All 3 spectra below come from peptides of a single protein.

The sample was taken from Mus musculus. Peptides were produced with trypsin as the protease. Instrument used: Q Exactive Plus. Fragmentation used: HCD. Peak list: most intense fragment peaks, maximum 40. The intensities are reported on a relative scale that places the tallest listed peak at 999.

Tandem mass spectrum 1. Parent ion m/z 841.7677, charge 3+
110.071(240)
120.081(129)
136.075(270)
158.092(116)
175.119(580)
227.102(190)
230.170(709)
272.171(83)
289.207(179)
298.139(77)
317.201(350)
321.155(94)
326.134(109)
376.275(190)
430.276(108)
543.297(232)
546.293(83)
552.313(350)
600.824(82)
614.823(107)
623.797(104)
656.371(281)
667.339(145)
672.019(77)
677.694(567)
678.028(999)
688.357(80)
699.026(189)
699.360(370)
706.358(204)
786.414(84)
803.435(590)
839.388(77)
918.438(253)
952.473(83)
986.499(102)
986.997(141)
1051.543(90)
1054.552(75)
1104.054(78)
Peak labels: 175.119: y1; 552.313: y4; 667.339: y5; 839.388: y7; 952.473: y8; 1051.543: y9; 803.435: y14(2+); 1104.054: y19(2+); 317.201: b1; 543.297: b3; 706.358: b4; 918.438: b6; 623.797: b9(2+); 786.414: b12(2+); 986.499: b16(2+); 158.092: y1-NH3; 321.155: y2-NH3; 289.207: a1; 227.102: internal PE; 136.075: Y immonium; 230.170: whole tag; 986.997: b16(2+) M+1
Sequences that fit:
1. [+229.1629]-SPEYPDGRDIIVIGN[+0.9840]DITYR (prob. 0.98)

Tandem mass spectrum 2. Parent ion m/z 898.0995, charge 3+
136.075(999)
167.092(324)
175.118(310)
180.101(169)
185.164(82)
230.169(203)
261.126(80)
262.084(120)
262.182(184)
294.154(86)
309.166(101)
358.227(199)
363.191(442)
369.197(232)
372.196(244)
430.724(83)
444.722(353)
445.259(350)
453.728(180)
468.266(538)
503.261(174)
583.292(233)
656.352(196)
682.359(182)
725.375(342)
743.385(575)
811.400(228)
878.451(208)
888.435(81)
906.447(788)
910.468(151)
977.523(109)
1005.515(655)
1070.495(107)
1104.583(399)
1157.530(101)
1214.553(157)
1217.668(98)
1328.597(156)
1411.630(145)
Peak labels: 175.118: y1; 369.197: y2; 468.266: y3; 583.292: y4; 682.359: y5; 811.400: y6; 910.468: y7; 1070.495: y8; 1157.530: y9; 1214.553: y10; 1328.597: y11; 358.227: b1; 445.259: b2; 656.352: b4; 743.385: b5; 906.447: b6; 1005.515: b7; 1104.583: b8; 1217.668: b9; 1411.630: y12-CH4SO; 725.375: b5-H2O; 888.435: b6-H2O; 878.451: a6; 977.523: a7; 261.126: internal IM[+15.9949]; 262.084: internal M[+15.9949]N; 294.154: internal VH[+57.0215]; 136.075: Y immonium; 230.169: whole tag
Sequences that fit:
1. [+229.1629]-QSPNSYVVIM[+15.9949]NGSC[+57.0215]VEVDVH[+57.0215]R (prob. 0.90)

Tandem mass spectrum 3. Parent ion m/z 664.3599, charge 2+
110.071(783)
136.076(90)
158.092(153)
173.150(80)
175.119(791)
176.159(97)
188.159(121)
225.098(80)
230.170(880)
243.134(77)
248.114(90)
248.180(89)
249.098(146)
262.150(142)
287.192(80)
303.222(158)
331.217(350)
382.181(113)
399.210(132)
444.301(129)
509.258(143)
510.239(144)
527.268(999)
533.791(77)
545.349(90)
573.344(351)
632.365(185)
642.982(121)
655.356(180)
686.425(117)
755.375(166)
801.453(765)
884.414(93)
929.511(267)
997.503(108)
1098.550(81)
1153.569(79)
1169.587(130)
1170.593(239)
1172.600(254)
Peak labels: 175.119: y1; 262.150: y2; 399.210: y3; 527.268: y4; 755.375: y6; 884.414: y7; 997.503: y8; 331.217: b1; 444.301: b2; 573.344: b3; 686.425: b4; 801.453: b5; 929.511: b6; 533.791: b7(2+); 158.092: y1-NH3; 382.181: y3-NH3; 509.258: y4-H2O; 510.239: y4-NH3; 303.222: a1; 545.349: a3; 655.356: parent-H2O(2+); 225.098: internal HS; 243.134: internal LE; 110.071: H immonium; 230.170: whole tag
Sequences that fit:
1. [+229.1629]-TLELN[+0.9840]QHSR (prob. 0.99)

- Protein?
  Acetyl-CoA carboxylase 1 (Acaca, Q5SWU9).